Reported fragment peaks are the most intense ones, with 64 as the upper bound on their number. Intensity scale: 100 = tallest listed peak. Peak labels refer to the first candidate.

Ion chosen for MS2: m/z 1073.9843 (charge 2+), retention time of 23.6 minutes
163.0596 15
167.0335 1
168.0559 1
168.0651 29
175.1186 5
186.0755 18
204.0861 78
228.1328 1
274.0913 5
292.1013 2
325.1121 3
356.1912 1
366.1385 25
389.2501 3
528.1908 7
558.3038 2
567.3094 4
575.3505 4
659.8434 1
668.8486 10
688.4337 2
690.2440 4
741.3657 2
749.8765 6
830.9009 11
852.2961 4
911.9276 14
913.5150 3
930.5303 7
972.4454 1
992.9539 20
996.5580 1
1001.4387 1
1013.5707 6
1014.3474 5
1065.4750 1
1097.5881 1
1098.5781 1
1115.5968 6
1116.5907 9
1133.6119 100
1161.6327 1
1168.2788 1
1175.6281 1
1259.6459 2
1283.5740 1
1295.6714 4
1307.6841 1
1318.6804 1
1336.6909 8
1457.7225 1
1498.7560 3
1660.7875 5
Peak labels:
- 1133.6119: Y1+
- 204.0861: HexNAc oxonium
- 168.0651: HexNAc-2H2O oxonium
- 366.1385: HexHexNAc oxonium
- 186.0755: HexNAc-H2O oxonium
- 911.9276: Y5++
- 830.9009: Y4++
- 668.8486: Y2++
- 1336.6909: Y2+
- 528.1908: Hex2HexNAc oxonium
- 930.5303: Y0+
- 749.8765: Y3++
- 175.1186: y1+
- 1660.7875: Y4+
- 567.3094: Y1++
- 575.3505: y5+
- 1498.7560: Y3+
- 389.2501: y3+
- 688.4337: y6+
- 356.1912: b3+
- 228.1328: int. NI
Top hit: QNISVTLR carrying about 1216 Da of N-glycan of unsettled composition (very likely)

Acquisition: Protein digestion was performed with trypsin. Precursor fragmentation: HCD.